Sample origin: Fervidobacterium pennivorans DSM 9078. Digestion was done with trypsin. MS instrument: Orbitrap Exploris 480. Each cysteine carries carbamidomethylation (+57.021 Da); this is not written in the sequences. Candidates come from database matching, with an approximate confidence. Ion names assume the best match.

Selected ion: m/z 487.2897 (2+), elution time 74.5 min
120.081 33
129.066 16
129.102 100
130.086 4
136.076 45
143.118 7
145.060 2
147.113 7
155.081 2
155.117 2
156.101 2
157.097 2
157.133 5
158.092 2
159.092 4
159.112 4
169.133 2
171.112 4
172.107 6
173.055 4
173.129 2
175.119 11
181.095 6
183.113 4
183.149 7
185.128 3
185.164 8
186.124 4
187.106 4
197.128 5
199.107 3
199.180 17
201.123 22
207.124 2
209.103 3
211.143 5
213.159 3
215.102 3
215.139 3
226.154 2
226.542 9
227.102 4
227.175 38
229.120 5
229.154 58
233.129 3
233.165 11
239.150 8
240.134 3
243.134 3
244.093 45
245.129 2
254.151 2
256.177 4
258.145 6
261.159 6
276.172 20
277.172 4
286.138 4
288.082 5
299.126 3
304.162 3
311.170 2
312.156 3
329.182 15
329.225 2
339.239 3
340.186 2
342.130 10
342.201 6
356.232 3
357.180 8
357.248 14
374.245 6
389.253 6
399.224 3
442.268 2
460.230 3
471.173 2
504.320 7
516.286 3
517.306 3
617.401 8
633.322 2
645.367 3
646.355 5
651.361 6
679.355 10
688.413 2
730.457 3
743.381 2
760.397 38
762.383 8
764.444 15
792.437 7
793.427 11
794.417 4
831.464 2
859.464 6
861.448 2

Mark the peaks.
229.154: y2 +PL
357.248: y3 +K
504.320: y4 +F
617.401: y5 +L
129.066: b2 +AG
244.093: b3 +D
357.180: b4 +I
211.143: y2-H2O
339.239: y3-H2O
329.182: a4
286.138: int(GDI)
342.201: int(DIL)
374.245: int(ILF)
389.253: int(LFK)
399.224: int(GDIL)
120.081: Imm-F

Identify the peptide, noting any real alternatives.
AGDILFKPL
Match confidence: 0.99

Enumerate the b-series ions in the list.
b2, b3 and b4.

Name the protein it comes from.
Transcriptional regulator/sugar kinase (Ferpe_0326, H9UAC4), residues 261 to 269.

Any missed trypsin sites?
No missed sites.

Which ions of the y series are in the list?
y2, y3, y4 and y5.